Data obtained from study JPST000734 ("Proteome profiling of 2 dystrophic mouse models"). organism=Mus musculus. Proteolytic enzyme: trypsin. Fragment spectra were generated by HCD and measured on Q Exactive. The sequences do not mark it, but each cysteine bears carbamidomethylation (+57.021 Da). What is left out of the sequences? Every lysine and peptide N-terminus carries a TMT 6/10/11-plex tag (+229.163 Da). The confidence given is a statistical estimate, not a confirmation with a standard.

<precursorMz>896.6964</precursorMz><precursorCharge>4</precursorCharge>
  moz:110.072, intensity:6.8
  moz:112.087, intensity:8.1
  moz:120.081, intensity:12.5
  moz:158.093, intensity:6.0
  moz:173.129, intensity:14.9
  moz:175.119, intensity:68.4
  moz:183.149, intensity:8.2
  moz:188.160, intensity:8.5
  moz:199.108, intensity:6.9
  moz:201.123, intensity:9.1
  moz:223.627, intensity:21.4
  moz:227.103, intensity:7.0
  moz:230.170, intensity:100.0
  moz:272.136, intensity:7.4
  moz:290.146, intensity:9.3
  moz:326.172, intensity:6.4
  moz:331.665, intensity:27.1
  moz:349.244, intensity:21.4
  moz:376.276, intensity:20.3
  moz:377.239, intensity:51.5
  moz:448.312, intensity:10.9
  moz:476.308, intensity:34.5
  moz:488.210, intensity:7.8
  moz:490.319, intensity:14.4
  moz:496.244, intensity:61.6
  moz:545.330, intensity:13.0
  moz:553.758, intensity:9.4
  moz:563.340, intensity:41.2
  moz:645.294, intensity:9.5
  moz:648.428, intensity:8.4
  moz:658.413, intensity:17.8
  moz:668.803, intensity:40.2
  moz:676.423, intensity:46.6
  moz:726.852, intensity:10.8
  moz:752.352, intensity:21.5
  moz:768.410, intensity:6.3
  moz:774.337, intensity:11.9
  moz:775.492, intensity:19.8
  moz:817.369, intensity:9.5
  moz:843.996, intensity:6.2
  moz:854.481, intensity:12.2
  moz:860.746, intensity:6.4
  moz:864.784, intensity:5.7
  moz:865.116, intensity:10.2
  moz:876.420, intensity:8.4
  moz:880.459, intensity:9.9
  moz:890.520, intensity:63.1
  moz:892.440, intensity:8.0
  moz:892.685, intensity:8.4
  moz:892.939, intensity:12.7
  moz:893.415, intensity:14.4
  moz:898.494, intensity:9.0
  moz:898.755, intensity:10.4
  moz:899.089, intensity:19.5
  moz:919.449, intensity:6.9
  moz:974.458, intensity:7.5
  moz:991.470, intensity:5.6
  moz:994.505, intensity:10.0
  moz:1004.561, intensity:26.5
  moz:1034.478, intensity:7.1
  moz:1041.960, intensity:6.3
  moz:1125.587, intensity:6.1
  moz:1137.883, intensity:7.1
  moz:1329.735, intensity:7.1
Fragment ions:
m/z 175.12: y1 +R
m/z 290.15: y2 +D
m/z 223.63: y3++ +R
m/z 331.67: y5++ +SE
m/z 496.24: y8++ +TVE
m/z 553.76: y9++ +D
m/z 668.80: y11++ +TE
m/z 752.35: y17+++
m/z 860.75: y20+++ +PID
m/z 898.76: y21+++ +N
m/z 377.24: b1 +F
m/z 476.31: b2 +V
m/z 563.34: b3 +S
m/z 676.42: b4 +L
m/z 775.49: b5 +V
m/z 890.52: b6 +D
m/z 1004.56: b7 +N
m/z 1329.74: b10 +PID
m/z 844.00: b11++ +K
m/z 158.09: y1-NH3
m/z 272.14: y2-H2O
m/z 645.29: y5-NH3
m/z 774.34: y6-NH3
m/z 974.46: y8-NH3
m/z 545.33: b3-H2O
m/z 658.41: b4-H2O
m/z 349.24: a1
m/z 448.31: a2
m/z 648.43: a4
m/z 892.44: p-NH3++++
m/z 173.13: int. SL-CO
m/z 201.12: int. SL
m/z 326.17: int. PID
m/z 488.21: int. SERD
m/z 112.09: Imm-R-NH3
m/z 120.08: Imm-F
m/z 230.17: tag ion
m/z 892.69: p-NH3++++ M+1
m/z 892.94: p-NH3++++ M+2
m/z 899.09: y21+++ M+1
Peptide candidates:
- FVSLVDNPIDKTGCQDTEDTVESERDR | 0.99
PTMs: only the fixed ones; Theoretical neutral mass: 3582.7514 Da; Precursor error: +1.4 ppm; Share of listed intensity explained: 80%; Bond coverage: 16 of 26; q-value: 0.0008; Species: Mus musculus; Order not shown by the fragments: P8-D10, T12-D16, T17-E18, T20-E22, S23-E24